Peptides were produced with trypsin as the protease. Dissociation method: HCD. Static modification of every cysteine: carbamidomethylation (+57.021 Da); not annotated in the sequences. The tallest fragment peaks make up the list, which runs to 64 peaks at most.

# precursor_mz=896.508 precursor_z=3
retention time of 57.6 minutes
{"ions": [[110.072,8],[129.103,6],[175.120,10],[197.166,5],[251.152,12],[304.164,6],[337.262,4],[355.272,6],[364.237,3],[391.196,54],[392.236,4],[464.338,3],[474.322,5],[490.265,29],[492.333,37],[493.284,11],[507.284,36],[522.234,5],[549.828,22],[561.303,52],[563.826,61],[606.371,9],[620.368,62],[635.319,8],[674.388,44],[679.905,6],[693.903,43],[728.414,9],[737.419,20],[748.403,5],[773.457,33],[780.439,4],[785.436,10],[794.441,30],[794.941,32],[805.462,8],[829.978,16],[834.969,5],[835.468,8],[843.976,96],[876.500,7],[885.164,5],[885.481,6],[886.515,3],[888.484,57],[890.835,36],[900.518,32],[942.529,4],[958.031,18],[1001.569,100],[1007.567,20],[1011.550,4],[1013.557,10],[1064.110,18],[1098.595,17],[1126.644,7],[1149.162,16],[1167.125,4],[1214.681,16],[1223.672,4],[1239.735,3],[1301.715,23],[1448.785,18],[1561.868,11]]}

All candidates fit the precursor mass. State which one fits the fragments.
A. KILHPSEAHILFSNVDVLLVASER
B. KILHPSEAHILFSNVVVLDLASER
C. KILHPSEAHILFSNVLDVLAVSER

Best fit: C
The b and y ions that match come to 30 for A, 26 for B and 35 for C.

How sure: 99%
Fragment matches: y1 at 175.120, y2 at 304.164, y3 at 391.196, y4 at 490.265, y5 at 561.303, y6 at 674.388, y7 at 773.457, y8 at 888.484, y9 at 1001.569, y11 at 1214.681, y12 at 1301.715, y13 at 1448.785, y14 at 1561.868, y20++ at 1098.595, y21++ at 1167.125, y22++ at 1223.672, b3 at 355.272, b4 at 492.333, b7 at 805.462, b8 at 876.500, b9 at 1013.557, b9++ at 507.284, b10 at 1126.644, b10++ at 563.826, b11 at 1239.735, b11++ at 620.368, b12++ at 693.903, b13++ at 737.419, b14++ at 794.441, b15++ at 843.976, b16++ at 900.518, b17++ at 958.031, b18++ at 1007.567, b19++ at 1064.110, b21++ at 1149.162, b3-H2O at 337.262, b4-H2O at 474.322, b13-H2O++ at 728.414, b14-H2O++ at 785.436, b15-H2O++ at 834.969, b15-NH3++ at 835.468, a4 at 464.338, parent-NH3+++ at 890.835, int(LH) at 251.152, int(ILH) at 364.237, int(PSEAH) at 522.234, int(PSEAHI) at 635.319, imm H at 110.072, b14++ isotope at 794.941